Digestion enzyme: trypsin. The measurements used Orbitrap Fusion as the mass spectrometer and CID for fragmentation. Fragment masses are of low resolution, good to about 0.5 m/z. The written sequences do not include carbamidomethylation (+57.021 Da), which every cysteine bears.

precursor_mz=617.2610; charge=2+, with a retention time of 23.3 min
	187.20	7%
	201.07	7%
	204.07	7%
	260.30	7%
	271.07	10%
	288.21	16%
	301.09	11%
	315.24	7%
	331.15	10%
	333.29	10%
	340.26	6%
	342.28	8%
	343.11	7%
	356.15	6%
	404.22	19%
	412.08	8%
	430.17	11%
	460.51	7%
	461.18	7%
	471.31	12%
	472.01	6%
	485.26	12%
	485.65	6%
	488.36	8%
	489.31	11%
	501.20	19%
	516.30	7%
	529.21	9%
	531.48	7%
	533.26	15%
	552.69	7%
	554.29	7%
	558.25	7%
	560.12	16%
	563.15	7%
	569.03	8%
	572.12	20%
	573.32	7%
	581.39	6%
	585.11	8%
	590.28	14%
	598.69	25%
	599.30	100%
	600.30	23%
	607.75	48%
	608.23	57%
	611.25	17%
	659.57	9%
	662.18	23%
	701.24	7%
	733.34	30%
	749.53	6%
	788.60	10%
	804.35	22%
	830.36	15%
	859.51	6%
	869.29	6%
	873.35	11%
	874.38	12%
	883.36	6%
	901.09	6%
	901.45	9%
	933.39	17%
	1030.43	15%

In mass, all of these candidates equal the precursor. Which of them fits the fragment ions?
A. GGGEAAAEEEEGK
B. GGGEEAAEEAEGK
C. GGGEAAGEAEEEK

B

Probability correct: 0.99
Annotation: 608.23: precursor-H2O^2, 733.34: y7, 662.18: y6, 804.35: y8, 572.12: b7, 404.22: y4, 501.20: b6, 933.39: y9, 1030.43: b11, 830.36: b9, 533.26: y5, 301.09: b4, 430.17: b5, 873.35: a10, 333.29: y3, 901.45: b10, 412.08: b5-H2O, 204.07: y2, 516.30: y5-NH3, 701.24: b8, 187.20: y2-NH3, 315.24: y3-H2O, 554.29: b7-H2O, 883.36: b10-H2O